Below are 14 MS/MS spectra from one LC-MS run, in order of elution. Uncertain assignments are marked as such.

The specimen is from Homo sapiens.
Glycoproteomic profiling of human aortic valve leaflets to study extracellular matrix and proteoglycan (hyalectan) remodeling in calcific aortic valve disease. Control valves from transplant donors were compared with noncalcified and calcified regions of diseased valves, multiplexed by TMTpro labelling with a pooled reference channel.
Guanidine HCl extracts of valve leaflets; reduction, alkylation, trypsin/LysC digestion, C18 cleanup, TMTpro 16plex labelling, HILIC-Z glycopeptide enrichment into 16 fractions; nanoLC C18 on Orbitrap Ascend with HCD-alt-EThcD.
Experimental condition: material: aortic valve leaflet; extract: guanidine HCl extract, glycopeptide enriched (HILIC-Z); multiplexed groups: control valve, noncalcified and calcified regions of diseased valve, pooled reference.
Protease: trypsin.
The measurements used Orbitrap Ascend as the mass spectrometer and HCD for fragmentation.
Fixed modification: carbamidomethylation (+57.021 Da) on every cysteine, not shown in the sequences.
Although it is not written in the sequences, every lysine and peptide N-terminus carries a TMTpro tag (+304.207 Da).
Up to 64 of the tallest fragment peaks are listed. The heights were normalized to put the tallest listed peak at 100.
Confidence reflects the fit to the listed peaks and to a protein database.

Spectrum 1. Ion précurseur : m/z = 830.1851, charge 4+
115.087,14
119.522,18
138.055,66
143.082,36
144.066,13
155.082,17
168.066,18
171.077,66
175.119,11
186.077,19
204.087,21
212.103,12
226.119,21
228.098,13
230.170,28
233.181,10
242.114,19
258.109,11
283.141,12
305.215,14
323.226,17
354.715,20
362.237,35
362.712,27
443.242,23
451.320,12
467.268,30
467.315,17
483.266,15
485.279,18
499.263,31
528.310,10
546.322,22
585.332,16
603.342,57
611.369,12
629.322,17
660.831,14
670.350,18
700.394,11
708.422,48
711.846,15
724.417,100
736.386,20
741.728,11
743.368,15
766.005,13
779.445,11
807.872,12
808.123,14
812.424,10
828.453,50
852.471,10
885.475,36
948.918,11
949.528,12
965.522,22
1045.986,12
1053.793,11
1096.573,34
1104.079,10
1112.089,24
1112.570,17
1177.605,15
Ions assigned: 451.320 y1; 708.422 y4; 354.715 y4²⁺; 949.528 y7; 362.237 b1; 546.322 b3; 603.342 b4; 700.394 b5; 828.453 b6; 885.475 b7; 1112.570 b10; 528.310 b3-H2O; 585.332 b4-H2O; 228.098 int. GP(+15.99)G; 242.114 int. PSG; 258.109 int. P(+15.99)GS; 283.141 int. GPQ; 305.215 whole tag
Peptide call: GPSGPQGP(+15.99)GGP(+15.99)P(+15.99)GPKGNSGEP(+15.99)GAP(+15.99)GSK
Confidence: doubtful, 15%
Competing matches: GPSGPQGP(+15.99)GGPP(+15.99)GP(+15.99)KGNSGEP(+15.99)GAP(+15.99)GSK [doubtful, 15%]

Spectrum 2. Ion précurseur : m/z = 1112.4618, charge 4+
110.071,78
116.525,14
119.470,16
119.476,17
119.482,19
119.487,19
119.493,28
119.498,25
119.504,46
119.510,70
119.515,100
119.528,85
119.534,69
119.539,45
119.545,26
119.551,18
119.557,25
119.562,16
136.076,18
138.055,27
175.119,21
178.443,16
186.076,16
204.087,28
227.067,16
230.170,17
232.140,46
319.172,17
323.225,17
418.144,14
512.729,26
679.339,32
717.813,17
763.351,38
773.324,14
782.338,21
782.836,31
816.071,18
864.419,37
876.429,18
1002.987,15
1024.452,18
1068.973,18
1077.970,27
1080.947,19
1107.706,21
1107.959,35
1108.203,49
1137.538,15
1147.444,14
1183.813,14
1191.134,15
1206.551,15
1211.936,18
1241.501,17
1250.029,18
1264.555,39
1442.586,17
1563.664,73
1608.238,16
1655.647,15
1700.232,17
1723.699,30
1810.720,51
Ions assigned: 175.119 y1; 232.140 y2; 319.172 y3; 763.351 y7; 876.429 y8; 1264.555 y11; 1723.699 y15; 1810.720 y16; 679.339 b3; 864.419 b5; 1024.452 b6; 1137.538 b7; 717.813 b9²⁺; 1563.664 b10; 782.338 b10²⁺; 1250.029 b19²⁺; 773.324 b10-H2O²⁺; 1241.501 b19-NH3²⁺; 1107.706 prec-H2O⁴⁺; 1107.959 prec-NH3⁴⁺; 110.071 imm(H); 782.836 b10²⁺ 13C; 1108.203 prec-NH3⁴⁺ 13C
Peptide call: CVDGQCICHEGFTGLDCGQHSCPSDCNNLGQCVSGR picked at isotope +1
Confidence: leaning, 75%
Competing matches: CVDGQCICHEGFTGLDCGQ(+0.98)HSCPSDCNNLGQCVSGR [doubtful, 10%]

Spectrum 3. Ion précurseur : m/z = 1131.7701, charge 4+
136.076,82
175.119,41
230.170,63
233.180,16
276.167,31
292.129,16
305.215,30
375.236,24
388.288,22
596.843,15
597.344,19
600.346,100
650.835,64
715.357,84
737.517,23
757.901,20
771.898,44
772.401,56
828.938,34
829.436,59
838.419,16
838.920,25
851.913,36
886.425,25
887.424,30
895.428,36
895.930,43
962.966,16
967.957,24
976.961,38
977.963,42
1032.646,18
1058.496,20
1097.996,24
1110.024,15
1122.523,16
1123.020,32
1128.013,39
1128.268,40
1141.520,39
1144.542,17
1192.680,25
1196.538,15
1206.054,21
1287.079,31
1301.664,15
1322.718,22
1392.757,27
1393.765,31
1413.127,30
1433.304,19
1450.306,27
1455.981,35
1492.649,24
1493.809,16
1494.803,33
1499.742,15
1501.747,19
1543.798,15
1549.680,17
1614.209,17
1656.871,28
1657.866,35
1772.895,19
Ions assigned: 175.119 y1; 276.167 y2; 375.236 y3; 600.346 y5; 1032.646 y6; 1192.680 y7; 596.843 y7²⁺; 1392.757 y9; 1493.809 y10; 1656.871 y11; 828.938 y11²⁺; 737.517 b1; 650.835 b5²⁺; 715.357 b6²⁺; 771.898 b7²⁺; 851.913 b8²⁺; 895.428 b9²⁺; 976.961 b10²⁺; 1058.496 b11²⁺; 1122.523 b12²⁺; 886.425 b9-H2O²⁺; 967.957 b10-H2O²⁺; 292.129 int. YQ; 136.076 imm(Y); 305.215 whole tag; 597.344 y7²⁺ 13C; 772.401 b7²⁺ 13C; 829.436 y11²⁺ 13C; 895.930 b9²⁺ 13C; 1123.020 b12²⁺ 13C; 1393.765 y9 13C; 1494.803 y10 13C; 1657.866 y11 13C
Peptide call: KCQCDELCSYYQSCCTDYTAECKPQVTR picked at isotope +1
Confidence: leaning, 75%
Competing matches: KCQCDELCSYYQ(+0.98)SCCTDYTAECKPQVTR [doubtful, 10%]

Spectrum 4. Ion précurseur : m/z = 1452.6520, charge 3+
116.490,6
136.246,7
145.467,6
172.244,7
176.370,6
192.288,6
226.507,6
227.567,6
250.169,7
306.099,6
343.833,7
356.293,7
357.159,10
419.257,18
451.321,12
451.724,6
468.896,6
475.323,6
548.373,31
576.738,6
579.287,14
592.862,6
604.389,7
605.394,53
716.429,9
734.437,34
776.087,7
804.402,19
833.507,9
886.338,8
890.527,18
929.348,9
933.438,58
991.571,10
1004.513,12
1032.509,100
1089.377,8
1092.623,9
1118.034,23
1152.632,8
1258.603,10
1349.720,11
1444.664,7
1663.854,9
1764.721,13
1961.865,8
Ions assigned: 451.321 y1; 548.373 y2; 605.394 y3; 734.437 y4; 833.507 y5; 890.527 y6; 991.571 y7; 1092.623 y8; 1349.720 y10; 1118.034 y19²⁺; 419.257 b1; 579.287 b2; 804.402 b5; 933.438 b6; 1032.509 b7; 1258.603 b9; 1444.664 b11; 1764.721 b13; 716.429 y4-H2O; 1004.513 a7; 357.159 int. CPV
Peptide call: NCPGAEVPEGECCPVCPDGSESPTDQETTGVEGPK picked at isotope +1
Confidence: confident, 99%
Modified residues: only the fixed ones
Monoisotopic mass: 4353.9267 Da

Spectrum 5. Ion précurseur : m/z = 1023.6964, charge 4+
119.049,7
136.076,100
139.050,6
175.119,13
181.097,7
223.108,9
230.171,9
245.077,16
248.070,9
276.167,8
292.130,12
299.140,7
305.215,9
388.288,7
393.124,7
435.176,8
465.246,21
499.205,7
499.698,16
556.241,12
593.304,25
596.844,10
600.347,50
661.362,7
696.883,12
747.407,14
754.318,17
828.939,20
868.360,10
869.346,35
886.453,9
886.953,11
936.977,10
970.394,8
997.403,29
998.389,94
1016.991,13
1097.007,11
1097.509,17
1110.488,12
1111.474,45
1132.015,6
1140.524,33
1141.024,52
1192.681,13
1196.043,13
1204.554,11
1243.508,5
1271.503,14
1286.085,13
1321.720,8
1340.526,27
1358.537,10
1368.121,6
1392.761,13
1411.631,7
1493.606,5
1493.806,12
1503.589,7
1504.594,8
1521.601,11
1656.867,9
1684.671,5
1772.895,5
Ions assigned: 175.119 y1; 276.167 y2; 600.347 y5; 1192.681 y7; 596.844 y7²⁺; 1321.720 y8; 661.362 y8²⁺; 1392.761 y9; 696.883 y9²⁺; 1493.806 y10; 747.407 y10²⁺; 1656.867 y11; 828.939 y11²⁺; 886.453 y12²⁺; 936.977 y13²⁺; 1016.991 y14²⁺; 1097.007 y15²⁺; 1140.524 y16²⁺; 1204.554 y17²⁺; 1286.085 y18²⁺; 465.246 b1; 754.318 b3; 869.346 b4; 998.389 b5; 1111.474 b6; 1271.503 b7; 1358.537 b8; 1521.601 b9; 1684.671 b10; 1132.015 y16-NH3²⁺; 1196.043 y17-NH3²⁺; 1340.526 b8-H2O; 1503.589 b9-H2O; 970.394 a5; 1243.508 a7; 1493.606 a9; 245.077 int. DE; 248.070 int. CS; 292.130 int. YQ; 136.076 imm(Y); 305.215 whole tag; 886.953 y12²⁺ 13C; 1097.509 y15²⁺ 13C; 1141.024 y16²⁺ 13C; 1504.594 b9-H2O 13C
Peptide call: CQ(+0.98)CDELCSYYQSCCTDYTAECKPQVTR
Confidence: fairly confident, 90%
Modified residues: deamidation on Q2
Monoisotopic mass: 4090.7431 Da
Precursor error: +3.3 ppm

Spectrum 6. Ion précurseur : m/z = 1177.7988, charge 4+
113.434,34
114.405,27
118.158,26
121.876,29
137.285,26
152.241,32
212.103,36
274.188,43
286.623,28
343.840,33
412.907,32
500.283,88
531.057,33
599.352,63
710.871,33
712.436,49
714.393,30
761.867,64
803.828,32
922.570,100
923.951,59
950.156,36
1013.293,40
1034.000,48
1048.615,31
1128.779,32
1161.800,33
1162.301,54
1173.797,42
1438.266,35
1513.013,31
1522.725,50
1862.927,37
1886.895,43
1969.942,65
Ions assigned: 274.188 y2; 500.283 y4; 599.352 y5; 712.436 y6; 922.570 y8; 1886.895 y16; 1522.725 b11; 761.867 b11²⁺; 923.951 b14²⁺; 1034.000 b16²⁺; 1969.942 y17-CH4SO; 212.103 int. NP
Peptide call: VRAEGQSCESNPNLGYPCNHVM(+15.99)LSCCEGEEPLIVPEVR picked at isotope +1
Confidence: doubtful, 35%
Competing matches: VRAEGQSCESNPNLGYP(+15.99)CNHVMLSCCEGEEPLIVPEVR picked at isotope +1 [doubtful, 20%]

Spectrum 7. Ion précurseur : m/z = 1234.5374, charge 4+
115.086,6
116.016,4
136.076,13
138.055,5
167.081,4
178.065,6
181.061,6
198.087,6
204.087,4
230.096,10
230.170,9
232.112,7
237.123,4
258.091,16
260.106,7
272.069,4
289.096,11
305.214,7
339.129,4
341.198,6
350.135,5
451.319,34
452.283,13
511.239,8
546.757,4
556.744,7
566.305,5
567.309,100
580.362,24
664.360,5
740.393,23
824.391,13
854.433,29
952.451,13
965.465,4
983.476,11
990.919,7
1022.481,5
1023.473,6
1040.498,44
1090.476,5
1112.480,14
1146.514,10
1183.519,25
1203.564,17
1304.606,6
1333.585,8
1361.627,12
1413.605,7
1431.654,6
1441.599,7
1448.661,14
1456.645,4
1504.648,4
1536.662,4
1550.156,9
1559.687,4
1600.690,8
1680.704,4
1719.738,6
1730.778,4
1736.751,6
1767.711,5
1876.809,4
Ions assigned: 451.319 y1; 580.362 y2; 740.393 y3; 854.433 y4; 983.476 y5; 1040.498 y6; 1203.564 y7; 1304.606 y8; 1361.627 y9; 1448.661 y10; 1736.751 y12; 452.283 b1; 567.309 b2; 664.360 b3; 824.391 b4; 952.451 b5; 1112.480 b6; 1183.519 b7; 965.465 y5-H2O; 1022.481 y6-H2O; 1023.473 y6-NH3; 1559.687 y11-NH3; 1719.738 y12-NH3; 230.096 int. PC-CO; 232.112 int. CV-CO; 258.091 int. PC; 260.106 int. CV; 289.096 int. CQ; 350.135 int. YGE; 136.076 imm(Y); 305.214 whole tag
Peptide call: FDPCQCAPCPNN(+0.98)GRPTLSGTECLCVCQSGTYGENCEK picked at isotope +2
Confidence: leaning, 70%
Competing matches: FDPCQCAPCPN(+0.98)NGRPTLSGTECLCVCQSGTYGENCEK picked at isotope +2 [doubtful, 15%]; FDPCQCAPCPNNGRPTLSGTECLCVCQSGTYGENCEK picked at isotope +3 [doubtful, 5%]

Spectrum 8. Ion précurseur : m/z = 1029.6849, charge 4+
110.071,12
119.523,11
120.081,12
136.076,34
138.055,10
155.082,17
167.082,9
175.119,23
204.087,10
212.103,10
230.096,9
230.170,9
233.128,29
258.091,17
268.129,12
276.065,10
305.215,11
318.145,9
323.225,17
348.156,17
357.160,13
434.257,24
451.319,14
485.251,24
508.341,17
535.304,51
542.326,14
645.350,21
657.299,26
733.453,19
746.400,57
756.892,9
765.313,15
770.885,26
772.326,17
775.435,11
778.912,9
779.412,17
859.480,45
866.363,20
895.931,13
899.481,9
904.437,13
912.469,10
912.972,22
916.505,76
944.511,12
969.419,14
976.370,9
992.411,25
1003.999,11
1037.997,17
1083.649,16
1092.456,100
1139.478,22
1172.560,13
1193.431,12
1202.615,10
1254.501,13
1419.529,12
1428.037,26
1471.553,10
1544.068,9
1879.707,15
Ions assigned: 175.119 y1; 765.313 y6; 866.363 y7; 1092.456 y9; 434.257 b1; 535.304 b2; 746.400 b4; 859.480 b5; 916.505 b6; 899.481 b6-NH3; 318.145 int. GPY; 348.156 int. PYS; 357.160 int. PCV; 110.071 imm(H); 136.076 imm(Y); 305.215 whole tag
Peptide call: ETPNLGPYSPCVLCACNGHSETCDPETGVCNCR
Confidence: fairly confident, 90%
Modified residues: only the fixed ones
Monoisotopic mass: 4114.7331 Da
Precursor error: -5.5 ppm

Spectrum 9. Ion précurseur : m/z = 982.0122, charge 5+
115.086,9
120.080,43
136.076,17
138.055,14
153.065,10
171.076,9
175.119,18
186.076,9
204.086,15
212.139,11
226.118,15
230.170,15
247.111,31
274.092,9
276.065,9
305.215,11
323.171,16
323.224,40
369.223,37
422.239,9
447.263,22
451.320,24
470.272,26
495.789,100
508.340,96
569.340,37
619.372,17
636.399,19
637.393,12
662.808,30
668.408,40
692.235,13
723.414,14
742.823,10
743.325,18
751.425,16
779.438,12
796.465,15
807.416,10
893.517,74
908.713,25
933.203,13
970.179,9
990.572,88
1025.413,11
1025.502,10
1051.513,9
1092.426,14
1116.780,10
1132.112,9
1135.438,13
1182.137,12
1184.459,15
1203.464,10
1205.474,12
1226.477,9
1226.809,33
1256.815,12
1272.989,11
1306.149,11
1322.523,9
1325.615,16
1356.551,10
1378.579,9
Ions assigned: 175.119 y1; 369.223 y3; 470.272 y4; 569.340 y5; 668.408 y6; 796.465 y7; 893.517 y8; 447.263 y8²⁺; 990.572 y9; 495.789 y9²⁺; 779.438 y7-NH3; 1272.989 b19-NH3²⁺; 226.118 int. PQ; 276.065 int. CD; 323.171 int. PPQ; 422.239 int. PPQV; 120.080 imm(F); 305.215 whole tag
Peptide call: CVSTN(+0.98)M(+15.99)CIPASFHCDEESDCPDRSDEFGCMPPQVVTPPR
Confidence: doubtful, 30%
Competing matches: CVSTNM(+15.99)CIPASFHCDEESDCPDRSDEFGCMPPQVVTPPR picked at isotope +1 [doubtful, 20%]

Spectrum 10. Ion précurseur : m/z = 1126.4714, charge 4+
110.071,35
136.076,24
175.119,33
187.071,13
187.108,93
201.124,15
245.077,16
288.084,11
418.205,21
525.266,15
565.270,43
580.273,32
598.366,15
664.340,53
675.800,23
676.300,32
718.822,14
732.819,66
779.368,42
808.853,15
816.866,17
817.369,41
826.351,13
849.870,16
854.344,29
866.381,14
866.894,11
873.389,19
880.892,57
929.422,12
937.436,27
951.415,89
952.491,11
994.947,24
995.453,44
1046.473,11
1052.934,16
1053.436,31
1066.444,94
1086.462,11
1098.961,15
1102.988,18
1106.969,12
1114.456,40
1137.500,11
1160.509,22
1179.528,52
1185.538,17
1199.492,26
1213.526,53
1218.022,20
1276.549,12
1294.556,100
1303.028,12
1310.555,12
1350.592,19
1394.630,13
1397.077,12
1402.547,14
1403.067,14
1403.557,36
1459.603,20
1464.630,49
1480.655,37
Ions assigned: 175.119 y1; 418.205 y3; 565.270 y4; 664.340 y5; 779.368 y6; 1066.444 y9; 1179.528 y10; 1294.556 y11; 1480.655 y13; 580.273 b2; 854.344 b4; 1114.456 b6; 1213.526 b7; 1350.592 b8; 675.800 b8²⁺; 1464.630 b9; 732.819 b9²⁺; 816.866 b11²⁺; 880.892 b12²⁺; 937.436 b13²⁺; 994.947 b14²⁺; 1102.988 b16²⁺; 1310.555 b20²⁺; 1276.549 y11-H2O; 676.300 b3-H2O; 826.351 a4; 1086.462 a6; 1185.538 a7; 187.071 int. GE; 187.108 int. SV; 288.084 int. DGD; 525.266 int. PAQID; 110.071 imm(H); 136.076 imm(Y); 995.453 b14²⁺ 13C
Peptide call: CDNCPYVHNPAQIDTDNN(+0.98)GEGDACSVDIDGDDVFNER
Confidence: leaning, 65%
Competing matches: CDNCPYVHNPAQIDTDN(+0.98)NGEGDACSVDIDGDDVFNER [doubtful, 25%]

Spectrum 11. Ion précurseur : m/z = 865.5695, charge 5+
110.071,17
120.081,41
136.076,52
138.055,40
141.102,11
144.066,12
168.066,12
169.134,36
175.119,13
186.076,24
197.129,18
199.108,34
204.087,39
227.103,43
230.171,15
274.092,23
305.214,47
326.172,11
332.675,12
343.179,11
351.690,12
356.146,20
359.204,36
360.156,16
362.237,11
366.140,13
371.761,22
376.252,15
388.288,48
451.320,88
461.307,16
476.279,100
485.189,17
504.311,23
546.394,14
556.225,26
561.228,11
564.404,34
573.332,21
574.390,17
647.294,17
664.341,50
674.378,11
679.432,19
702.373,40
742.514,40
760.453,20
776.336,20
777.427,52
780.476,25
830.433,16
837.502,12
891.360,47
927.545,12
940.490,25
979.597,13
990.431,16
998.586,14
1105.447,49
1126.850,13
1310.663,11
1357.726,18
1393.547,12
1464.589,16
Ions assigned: 175.119 y1; 359.204 y3; 647.294 y5; 776.336 y6; 891.360 y7; 990.431 y8; 1393.547 y11; 1464.589 y12; 376.252 b1; 504.311 b2; 664.341 b3; 777.427 b4; 940.490 b5; 561.228 int. PGFSGD; 120.081 imm(F); 136.076 imm(Y); 305.214 whole tag
Peptide call: AQCIYTGGSSYTCSCLPGFSGDGQACQDVDECQPSR picked at isotope +1
Confidence: fairly confident, 90%
Modified residues: only the fixed ones
Monoisotopic mass: 4321.8040 Da

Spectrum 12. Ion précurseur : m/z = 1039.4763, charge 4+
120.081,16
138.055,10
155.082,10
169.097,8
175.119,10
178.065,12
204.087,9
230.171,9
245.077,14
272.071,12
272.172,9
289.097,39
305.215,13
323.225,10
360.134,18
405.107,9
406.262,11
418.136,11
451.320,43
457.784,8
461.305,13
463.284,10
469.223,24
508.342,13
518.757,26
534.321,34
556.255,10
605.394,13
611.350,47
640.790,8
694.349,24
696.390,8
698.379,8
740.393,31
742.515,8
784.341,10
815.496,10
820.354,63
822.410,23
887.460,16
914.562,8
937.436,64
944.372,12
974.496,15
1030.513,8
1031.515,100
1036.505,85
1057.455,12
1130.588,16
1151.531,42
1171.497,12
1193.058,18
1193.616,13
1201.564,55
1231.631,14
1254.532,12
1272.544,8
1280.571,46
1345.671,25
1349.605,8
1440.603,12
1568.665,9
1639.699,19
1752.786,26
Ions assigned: 451.320 y1; 611.350 y2; 740.393 y3; 887.460 y4; 974.496 y5; 1031.515 y6; 1130.588 y7; 1231.631 y8; 1345.671 y9; 1201.564 y19²⁺; 406.262 b1; 463.284 b2; 534.321 b3; 694.349 b4; 822.410 b5; 937.436 b6; 1036.505 b7; 1151.531 b8; 1280.571 b9; 1440.603 b10; 1568.665 b11; 1639.699 b12; 1752.786 b13; 1193.058 y19-NH3²⁺; 155.082 int. PG; 245.077 int. DE; 289.097 int. CQ; 360.134 int. ACQ; 405.107 int. DEC; 418.136 int. ECQ; 556.255 int. PGLCQ; 120.081 imm(F); 305.215 whole tag
Peptide call: TGACQDVDECQAIPGLCQGGNCINTVGSFECK picked at isotope +1
Confidence: tentative, 45%
Competing matches: TGACQDVDECQAIPGLCQGGN(+0.98)CINTVGSFECK [tentative, 40%]; TGACQDVDECQAIPGLCQ(+0.98)GGNCINTVGSFECK [doubtful, 10%]

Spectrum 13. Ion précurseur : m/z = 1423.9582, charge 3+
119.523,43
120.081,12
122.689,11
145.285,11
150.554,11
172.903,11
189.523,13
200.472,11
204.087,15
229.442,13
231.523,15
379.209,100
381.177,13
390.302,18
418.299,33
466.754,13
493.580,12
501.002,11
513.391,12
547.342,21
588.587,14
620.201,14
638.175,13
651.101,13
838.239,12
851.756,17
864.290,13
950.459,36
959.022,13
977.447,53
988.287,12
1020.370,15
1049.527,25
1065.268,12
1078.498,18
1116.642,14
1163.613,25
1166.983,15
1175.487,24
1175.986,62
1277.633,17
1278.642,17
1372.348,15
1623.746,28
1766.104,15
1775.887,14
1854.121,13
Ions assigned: 379.209 y3; 977.447 y10; 1078.498 y11; 1175.487 y22²⁺; 418.299 b1; 547.342 b2; 950.459 b5; 1049.527 b6; 1277.633 b8; 1623.746 b11; 1166.983 y22-NH3²⁺; 390.302 a1; 381.177 int. PPGE; 120.081 imm(F); 1175.986 y22²⁺ 13C; 1278.642 b8 13C
Peptide call: IECQDVLDCADPVTPPGECCPVCSQTPGGGNTN(+0.98)FGR
Confidence: fairly confident, 85%
Modified residues: deamidation on N33
Monoisotopic mass: 4268.8502 Da
Precursor error: +0.6 ppm

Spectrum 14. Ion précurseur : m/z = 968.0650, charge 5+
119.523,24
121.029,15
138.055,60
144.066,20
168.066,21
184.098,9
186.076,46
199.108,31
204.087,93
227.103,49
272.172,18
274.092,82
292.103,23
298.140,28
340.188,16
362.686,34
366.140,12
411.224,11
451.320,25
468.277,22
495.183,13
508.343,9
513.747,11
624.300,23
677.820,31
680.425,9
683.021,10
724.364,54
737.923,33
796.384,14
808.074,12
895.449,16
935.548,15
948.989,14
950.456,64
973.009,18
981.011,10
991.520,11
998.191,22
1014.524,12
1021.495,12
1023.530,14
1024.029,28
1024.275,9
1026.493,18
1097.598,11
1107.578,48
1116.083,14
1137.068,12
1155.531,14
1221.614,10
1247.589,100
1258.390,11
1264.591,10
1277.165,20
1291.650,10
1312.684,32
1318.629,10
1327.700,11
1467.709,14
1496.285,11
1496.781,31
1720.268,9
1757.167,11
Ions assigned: 451.320 y1; 680.425 y3; 935.548 y6; 468.277 y6²⁺; 796.384 b4; 895.449 b5; 1026.493 b6; 1155.531 b7; 1467.709 b10
Peptide call: SQEM(+15.99)VMEQAIPPDSVETPTDSETDGSTPVADFDAPGTTQK picked at isotope +3
Confidence: tentative, 60%